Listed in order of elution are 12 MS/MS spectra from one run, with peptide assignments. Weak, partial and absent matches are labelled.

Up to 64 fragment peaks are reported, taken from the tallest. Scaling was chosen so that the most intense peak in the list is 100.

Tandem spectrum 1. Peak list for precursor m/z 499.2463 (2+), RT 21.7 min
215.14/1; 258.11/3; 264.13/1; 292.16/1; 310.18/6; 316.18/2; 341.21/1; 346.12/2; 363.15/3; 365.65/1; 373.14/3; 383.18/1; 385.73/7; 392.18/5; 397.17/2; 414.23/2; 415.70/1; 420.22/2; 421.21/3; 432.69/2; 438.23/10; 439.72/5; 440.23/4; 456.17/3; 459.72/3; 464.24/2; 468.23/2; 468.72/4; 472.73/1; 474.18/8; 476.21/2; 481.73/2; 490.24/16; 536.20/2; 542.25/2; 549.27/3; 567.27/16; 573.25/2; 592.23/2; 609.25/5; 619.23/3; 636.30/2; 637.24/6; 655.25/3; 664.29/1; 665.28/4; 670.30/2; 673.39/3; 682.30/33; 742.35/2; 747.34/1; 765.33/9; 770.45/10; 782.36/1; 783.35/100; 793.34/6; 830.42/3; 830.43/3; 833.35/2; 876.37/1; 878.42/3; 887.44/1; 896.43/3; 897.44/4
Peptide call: TLTN[+0.9840]EQYK (0.99)
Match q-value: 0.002
What each peak is: 215.14 b2, 258.11 internal EQ, 292.16 y2-H2O, 310.18 y2, 316.18 b3, 383.18 y6-H2O^2+, 392.18 y6^2+, 420.22 y3-H2O, 421.21 y3-NH3, 438.23 y3, 439.72 y7-H2O^2+, 474.18 internal TN[+0.9840]EQ, 490.24 parent-H2O^2+, 542.25 b5-H2O, 549.27 y4-H2O, 567.27 y4, 664.29 y5-H2O, 665.28 y5-NH3, 670.30 b6-H2O, 682.30 y5, 765.33 y6-H2O, 783.35 y6, 878.42 y7-H2O, 896.43 y7

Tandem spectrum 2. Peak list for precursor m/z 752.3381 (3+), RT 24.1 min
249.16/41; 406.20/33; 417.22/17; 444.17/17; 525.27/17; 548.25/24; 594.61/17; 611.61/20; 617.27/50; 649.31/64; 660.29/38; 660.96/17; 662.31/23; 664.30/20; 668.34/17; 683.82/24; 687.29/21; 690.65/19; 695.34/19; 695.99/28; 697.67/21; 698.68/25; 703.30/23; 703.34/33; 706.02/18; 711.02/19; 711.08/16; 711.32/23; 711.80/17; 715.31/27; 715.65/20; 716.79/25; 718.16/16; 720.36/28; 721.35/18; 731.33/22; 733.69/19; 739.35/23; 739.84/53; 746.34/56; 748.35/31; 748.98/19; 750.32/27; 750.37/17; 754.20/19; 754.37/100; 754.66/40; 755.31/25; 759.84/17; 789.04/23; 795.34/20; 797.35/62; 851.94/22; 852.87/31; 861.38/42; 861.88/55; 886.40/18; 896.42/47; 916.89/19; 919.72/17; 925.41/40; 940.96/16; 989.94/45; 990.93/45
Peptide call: LYEQQN[+0.9840]GSADKDANATMQNR (0.98)
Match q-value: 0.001
What each peak is: 249.16 a2, 406.20 b3, 417.22 y3, 548.25 y4, 617.27 y17^3+, 649.31 y5, 660.29 y18^3+, 662.31 b5, 711.32 b13^2+, 720.36 y6, 731.33 y14-NH3^2+, 739.84 y14^2+, 746.34 parent-H2O^3+, 759.84 b14-NH3^2+, 795.34 b15-NH3^2+, 797.35 y15^2+, 852.87 y16-NH3^2+, 861.38 y16^2+, 861.88 y16^2+ iso1, 916.89 y17-NH3^2+, 925.41 y17^2+, 989.94 y18^2+

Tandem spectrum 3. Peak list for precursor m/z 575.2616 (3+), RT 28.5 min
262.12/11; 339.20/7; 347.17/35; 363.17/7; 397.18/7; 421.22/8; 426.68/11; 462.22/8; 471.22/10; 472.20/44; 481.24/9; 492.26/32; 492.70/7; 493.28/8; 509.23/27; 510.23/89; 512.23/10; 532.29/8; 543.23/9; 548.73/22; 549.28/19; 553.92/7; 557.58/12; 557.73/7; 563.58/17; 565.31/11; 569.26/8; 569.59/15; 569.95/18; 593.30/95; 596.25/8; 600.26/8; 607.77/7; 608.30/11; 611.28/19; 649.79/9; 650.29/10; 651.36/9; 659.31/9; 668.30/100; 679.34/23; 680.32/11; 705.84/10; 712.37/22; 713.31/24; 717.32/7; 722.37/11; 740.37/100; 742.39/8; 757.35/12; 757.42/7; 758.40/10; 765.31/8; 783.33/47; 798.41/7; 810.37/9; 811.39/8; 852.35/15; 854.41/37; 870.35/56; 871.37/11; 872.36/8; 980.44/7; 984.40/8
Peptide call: RTYATFNSDGTYN[+0.9840]GR (0.90)
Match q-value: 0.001
What each peak is: 262.12 internal FN, 347.17 y3, 363.17 internal TFN, 421.22 b3, 426.68 y8-H2O^2+, 462.22 b8-H2O^2+, 471.22 b8^2+, 492.26 b4, 492.70 y9^2+, 510.23 y4, 548.73 b10-NH3^2+, 557.73 y10-NH3^2+, 565.31 a5, 569.26 parent-H2O^3+, 569.59 parent-NH3^3+, 593.30 b5, 607.77 b11^2+, 611.28 y5, 650.29 y6-H2O, 668.30 y6, 712.37 a6, 722.37 b6-H2O, 740.37 b6, 765.31 y7-H2O, 783.33 y7, 852.35 y8-H2O, 854.41 b7, 870.35 y8, 984.40 y9

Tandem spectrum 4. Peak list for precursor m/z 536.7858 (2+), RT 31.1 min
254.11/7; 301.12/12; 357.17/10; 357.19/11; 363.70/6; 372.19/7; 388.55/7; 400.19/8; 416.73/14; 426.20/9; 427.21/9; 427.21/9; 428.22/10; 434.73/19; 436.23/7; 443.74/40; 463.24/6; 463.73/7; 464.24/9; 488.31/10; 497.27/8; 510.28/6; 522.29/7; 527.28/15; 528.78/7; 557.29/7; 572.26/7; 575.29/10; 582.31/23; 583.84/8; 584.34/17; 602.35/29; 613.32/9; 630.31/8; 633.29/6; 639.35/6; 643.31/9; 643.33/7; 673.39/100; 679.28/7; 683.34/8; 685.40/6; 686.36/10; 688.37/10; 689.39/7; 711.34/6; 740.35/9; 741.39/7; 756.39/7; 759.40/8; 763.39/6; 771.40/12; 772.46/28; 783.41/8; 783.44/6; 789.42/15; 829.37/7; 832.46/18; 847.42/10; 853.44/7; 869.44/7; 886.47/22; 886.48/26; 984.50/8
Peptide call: AN[+0.9840]NVANELVK (0.90) / ANN[+0.9840]VANELVK (0.10)
Too few site-determining ions to place the modification firmly.
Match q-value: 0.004
What each peak is for the first candidate: 301.12 b3, 400.19 b4, 488.31 y4, 584.34 y5-H2O, 602.35 y5, 673.39 y6, 772.46 y7, 886.48 y8, 984.50 y9-NH3

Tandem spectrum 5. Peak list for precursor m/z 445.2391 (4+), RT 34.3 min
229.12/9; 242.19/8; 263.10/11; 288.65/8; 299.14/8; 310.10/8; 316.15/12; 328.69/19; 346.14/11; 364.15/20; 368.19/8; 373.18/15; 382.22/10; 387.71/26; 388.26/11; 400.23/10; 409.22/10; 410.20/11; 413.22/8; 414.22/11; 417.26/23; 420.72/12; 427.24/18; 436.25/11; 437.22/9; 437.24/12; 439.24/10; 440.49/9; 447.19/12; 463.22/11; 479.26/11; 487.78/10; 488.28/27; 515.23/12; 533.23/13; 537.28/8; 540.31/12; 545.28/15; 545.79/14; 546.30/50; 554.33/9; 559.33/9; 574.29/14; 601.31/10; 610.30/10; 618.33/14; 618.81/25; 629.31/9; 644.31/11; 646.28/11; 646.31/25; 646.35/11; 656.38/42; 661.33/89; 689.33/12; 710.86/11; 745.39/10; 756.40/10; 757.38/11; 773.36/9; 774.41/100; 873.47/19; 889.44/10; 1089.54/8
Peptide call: IQRVYDLVEDQDKR isolated at M+1 (0.25)
What each peak is: 373.18 y9^3+, 400.23 y3-H2O, 440.49 parent-H2O^4+, 546.30 y4, 644.31 y5-NH3, 661.33 y5, 757.38 b6-H2O, 773.36 y6-NH3, 889.44 y7

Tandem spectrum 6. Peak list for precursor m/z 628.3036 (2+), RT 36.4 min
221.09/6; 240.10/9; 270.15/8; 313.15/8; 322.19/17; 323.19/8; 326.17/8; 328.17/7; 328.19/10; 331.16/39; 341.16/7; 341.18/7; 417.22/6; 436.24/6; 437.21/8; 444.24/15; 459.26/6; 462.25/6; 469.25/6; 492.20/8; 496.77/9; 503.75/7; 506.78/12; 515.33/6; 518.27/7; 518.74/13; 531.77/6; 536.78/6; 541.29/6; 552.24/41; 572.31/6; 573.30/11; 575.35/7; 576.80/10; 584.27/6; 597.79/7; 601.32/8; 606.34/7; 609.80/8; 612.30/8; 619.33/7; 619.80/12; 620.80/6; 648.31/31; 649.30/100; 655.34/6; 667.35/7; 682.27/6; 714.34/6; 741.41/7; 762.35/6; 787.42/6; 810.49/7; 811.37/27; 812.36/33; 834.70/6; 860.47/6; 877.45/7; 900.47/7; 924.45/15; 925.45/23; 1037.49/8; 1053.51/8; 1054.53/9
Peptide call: TTQLYPN[+0.9840]DFR (0.98)
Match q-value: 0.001
What each peak is: 313.15 b3-H2O, 322.19 y2, 331.16 b3, 437.21 y3, 444.24 b4, 518.74 y8-NH3^2+, 552.24 y4, 649.30 y5, 812.36 y6, 925.45 y7, 1053.51 y8

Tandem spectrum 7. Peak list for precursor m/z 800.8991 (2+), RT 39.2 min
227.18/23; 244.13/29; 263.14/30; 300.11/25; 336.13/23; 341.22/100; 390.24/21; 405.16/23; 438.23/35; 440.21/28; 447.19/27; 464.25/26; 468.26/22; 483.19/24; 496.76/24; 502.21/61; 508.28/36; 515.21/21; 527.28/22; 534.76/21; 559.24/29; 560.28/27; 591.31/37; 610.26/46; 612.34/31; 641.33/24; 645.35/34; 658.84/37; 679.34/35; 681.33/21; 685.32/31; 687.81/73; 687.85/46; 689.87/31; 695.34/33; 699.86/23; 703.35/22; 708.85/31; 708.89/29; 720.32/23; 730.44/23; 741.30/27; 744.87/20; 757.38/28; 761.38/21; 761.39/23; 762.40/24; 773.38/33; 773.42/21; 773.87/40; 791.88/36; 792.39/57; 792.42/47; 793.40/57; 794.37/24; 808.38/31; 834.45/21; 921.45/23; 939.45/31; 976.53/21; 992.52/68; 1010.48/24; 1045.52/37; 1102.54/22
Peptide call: YVDSITLNGEPYTK isolated at M+1 (0.45)
What each peak is: 263.14 b2, 447.19 b4-H2O, 508.28 y4, 560.28 b5-H2O, 679.34 b6, 791.88 parent-NH3^2+, 792.39 parent-NH3^2+ iso1, 792.42 b7, 808.38 y7, 921.45 y8

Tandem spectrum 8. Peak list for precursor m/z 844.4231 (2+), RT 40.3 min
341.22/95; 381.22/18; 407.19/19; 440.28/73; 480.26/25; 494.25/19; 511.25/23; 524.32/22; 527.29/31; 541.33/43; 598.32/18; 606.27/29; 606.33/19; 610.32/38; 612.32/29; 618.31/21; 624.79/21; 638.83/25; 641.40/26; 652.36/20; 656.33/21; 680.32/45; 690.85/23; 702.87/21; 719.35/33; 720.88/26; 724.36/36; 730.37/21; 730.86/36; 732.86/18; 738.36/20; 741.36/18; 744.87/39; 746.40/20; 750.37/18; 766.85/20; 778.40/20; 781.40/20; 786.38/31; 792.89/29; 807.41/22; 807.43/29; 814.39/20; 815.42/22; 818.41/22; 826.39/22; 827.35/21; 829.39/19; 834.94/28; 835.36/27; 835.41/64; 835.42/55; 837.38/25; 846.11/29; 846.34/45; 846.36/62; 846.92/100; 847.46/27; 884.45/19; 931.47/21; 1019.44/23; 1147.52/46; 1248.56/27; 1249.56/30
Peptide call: NILVTGAN[+0.9840]GQLGNEMR (0.60)
What each peak is: 341.22 b3, 440.28 b4, 541.33 b5, 606.27 y5, 624.79 y12^2+, 652.36 b7-NH3, 719.35 y6, 730.86 y14^2+, 778.40 y15-H2O^2+, 829.39 y7-H2O, 835.42 parent-H2O^2+, 1019.44 y9, 1147.52 y11, 1248.56 y12, 1249.56 y12 iso1

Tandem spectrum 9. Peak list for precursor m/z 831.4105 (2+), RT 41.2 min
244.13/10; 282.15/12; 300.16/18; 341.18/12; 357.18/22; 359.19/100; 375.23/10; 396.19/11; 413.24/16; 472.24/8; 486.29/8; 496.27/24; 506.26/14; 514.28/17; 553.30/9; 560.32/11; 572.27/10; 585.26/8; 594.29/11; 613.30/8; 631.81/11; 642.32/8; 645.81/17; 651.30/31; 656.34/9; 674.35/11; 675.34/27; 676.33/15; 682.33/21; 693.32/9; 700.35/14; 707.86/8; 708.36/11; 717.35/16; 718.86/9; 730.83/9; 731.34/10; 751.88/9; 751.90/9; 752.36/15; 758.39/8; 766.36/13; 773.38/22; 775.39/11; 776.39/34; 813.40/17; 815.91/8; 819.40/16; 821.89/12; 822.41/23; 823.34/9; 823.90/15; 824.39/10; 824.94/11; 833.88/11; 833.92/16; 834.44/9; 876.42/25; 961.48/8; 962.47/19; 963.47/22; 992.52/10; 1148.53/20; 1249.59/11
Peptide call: EVALTGEWTN[+0.9840]GQSIR (0.98)
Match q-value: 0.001
What each peak is: 282.15 b3-H2O, 300.16 b3, 375.23 y3, 413.24 b4, 486.29 a5, 496.27 b5-H2O, 514.28 b5, 553.30 b6-H2O, 560.32 y5, 675.34 y6, 682.33 b7-H2O, 700.35 b7, 708.36 y13-H2O^2+, 717.35 y13^2+, 758.39 y7-H2O, 776.39 y7, 822.41 parent-H2O^2+, 962.47 y8, 963.47 y8 iso1, 1148.53 y10, 1249.59 y11

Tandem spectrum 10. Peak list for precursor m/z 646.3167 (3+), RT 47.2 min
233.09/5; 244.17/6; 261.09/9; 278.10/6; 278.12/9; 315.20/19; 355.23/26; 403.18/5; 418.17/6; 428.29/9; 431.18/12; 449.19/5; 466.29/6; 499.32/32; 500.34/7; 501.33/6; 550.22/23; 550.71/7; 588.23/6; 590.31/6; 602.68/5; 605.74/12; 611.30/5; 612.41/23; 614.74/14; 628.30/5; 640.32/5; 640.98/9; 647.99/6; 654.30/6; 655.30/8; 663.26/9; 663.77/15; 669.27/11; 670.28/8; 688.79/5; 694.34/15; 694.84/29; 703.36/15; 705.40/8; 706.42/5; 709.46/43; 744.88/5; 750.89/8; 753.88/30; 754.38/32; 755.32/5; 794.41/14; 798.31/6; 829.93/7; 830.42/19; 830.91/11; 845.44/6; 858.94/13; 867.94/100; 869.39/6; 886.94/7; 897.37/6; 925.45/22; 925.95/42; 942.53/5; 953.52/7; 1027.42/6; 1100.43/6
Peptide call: YNASIMVDEAHGLGVFGR isolated at M+1 (0.85)
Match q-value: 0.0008
What each peak is: 261.09 b2-NH3, 278.12 b2, 418.17 b4-H2O, 640.32 parent-NH3^3+, 694.34 y13^2+, 694.84 y13^2+ iso1, 705.40 y7, 750.89 y14^2+, 794.41 y15^2+, 829.93 y16^2+, 886.94 y17^2+

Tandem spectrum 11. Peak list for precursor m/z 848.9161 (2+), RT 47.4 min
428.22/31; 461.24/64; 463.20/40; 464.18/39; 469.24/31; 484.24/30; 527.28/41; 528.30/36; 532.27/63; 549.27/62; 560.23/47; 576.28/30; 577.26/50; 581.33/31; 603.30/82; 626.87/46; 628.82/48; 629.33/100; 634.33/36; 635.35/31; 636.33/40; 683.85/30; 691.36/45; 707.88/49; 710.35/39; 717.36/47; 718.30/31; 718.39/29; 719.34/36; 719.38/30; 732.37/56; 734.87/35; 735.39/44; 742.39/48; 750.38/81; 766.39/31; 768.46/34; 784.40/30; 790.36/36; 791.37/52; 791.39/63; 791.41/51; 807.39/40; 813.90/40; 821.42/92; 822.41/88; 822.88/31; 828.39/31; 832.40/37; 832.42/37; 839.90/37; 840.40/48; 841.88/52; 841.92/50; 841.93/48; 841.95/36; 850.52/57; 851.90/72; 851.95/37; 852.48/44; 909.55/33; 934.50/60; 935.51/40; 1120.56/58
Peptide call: AYN[+0.9840]NLGELAFAAGDAAK (0.60) / AYNN[+0.9840]LGELAFAAGDAAK (0.25) / AYNNLGELAFAAGDAAK isolated at M+1 (0.10)
What each peak is for the first candidate: 461.24 y5, 464.18 b4, 532.27 y6, 549.27 a5, 560.23 b5-NH3, 577.26 b5, 603.30 y7, 732.37 y8-H2O, 750.38 y8, 821.42 y9, 839.90 parent-H2O^2+, 840.40 parent-NH3^2+, 934.50 y10, 1120.56 y12

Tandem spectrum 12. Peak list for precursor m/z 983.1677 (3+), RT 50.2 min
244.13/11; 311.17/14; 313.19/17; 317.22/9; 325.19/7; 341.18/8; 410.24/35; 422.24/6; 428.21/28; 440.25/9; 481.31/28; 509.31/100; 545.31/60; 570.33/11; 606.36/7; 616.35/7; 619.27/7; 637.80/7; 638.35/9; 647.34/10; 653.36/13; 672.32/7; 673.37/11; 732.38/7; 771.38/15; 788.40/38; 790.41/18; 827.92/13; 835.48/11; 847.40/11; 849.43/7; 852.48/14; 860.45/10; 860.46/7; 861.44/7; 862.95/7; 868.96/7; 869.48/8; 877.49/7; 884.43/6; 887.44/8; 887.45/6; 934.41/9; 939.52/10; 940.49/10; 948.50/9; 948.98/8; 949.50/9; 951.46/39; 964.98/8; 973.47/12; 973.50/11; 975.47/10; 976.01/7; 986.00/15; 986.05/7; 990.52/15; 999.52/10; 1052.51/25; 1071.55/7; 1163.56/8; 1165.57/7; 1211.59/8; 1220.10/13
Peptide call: VVNPVPQTTFTGENGLQLTYN[+0.9840]GAPMLGK (0.99)
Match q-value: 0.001
What each peak is: 311.17 internal VNP, 313.19 b3, 317.22 y3, 410.24 b4, 422.24 internal PVPQ, 428.21 internal PQTT, 481.31 a5, 509.31 b5, 545.31 y5, 606.36 b6, 616.35 y6, 647.34 y12^2+, 673.37 y7, 732.38 y14^2+, 771.38 y8-NH3, 788.40 y8, 835.48 b8, 951.46 y9, 1052.51 y10, 1165.57 y11, 1211.59 y23-NH3^2+, 1220.10 y23^2+

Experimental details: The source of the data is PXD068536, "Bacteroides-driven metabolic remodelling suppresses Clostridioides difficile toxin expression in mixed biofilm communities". The sample was obtained from Phocaeicola dorei CL02T00C15. Conditions of this sample: strain: CL02T00C15; medium: SAB+ broth. Enzyme used for proteolysis: trypsin. Run on timsTOF Pro.